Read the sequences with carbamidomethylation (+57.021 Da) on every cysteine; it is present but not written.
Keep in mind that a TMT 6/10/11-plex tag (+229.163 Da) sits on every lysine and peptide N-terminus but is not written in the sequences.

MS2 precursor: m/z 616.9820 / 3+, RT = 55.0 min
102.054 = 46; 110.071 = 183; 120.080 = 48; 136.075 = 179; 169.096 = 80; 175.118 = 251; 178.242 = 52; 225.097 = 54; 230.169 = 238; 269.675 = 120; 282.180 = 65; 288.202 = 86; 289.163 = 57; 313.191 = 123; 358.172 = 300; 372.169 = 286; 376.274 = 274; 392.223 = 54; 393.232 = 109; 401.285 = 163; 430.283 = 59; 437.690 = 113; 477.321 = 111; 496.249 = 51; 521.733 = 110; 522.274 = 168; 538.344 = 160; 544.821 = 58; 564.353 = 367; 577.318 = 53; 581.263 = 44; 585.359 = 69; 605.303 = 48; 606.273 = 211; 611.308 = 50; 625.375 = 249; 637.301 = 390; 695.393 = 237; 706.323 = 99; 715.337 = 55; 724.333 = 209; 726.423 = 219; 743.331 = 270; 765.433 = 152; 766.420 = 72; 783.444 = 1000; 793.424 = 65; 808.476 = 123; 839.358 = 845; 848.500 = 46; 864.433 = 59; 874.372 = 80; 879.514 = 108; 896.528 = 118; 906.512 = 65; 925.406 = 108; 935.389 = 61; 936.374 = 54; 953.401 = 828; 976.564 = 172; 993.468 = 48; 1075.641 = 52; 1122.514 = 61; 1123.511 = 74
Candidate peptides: {"SLM[+15.9949]ASEEEYSTK": 0.90}
Modifications: oxidation on M3
Elemental formula: C73[13C]8H131N15[15N]2O29S
Calculated monoisotopic mass: 1847.9228 Da
Intensity explained: 16%
Bond coverage: 8 of 11
Protein: Tropomyosin 2 (TPM2, A0ABI7X2V9)
Location: 206-217
Protein's organism: Felis catus
Measured neutral mass: 1847.924 Da
Order not fixed by the main ion series: S1-L2, A4-E6
Ions assigned: 564.353 = y3 | 376.274 = y1 | 230.169 = cleaved tag | 136.075 = immonium Y | 477.321 = y2 | 1123.511 = b8 M+1 | 1122.514 = b8 | 864.433 = b6 | 430.283 = b2 | 577.318 = b3 | 611.308 = p-NH3 3+ | 993.468 = b7 | 102.054 = immonium E
Probably mixed in: YEDSNNLGTSHLLR (3+), giving 175.118 = y1 | 288.202 = y2 | 401.285 = y3 | 522.274 = b2 | 538.344 = y4 | 625.375 = y5 | 637.301 = b3 | 724.333 = b4 | 726.423 = y6 | 783.444 = y7 | 896.528 = y8

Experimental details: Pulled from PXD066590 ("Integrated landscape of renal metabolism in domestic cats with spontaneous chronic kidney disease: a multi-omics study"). The origin of the sample is Felis catus. Sample conditions: material: kidney cortex. The protein sample was treated with trypsin for digestion. MS used: Orbitrap Fusion Lumos.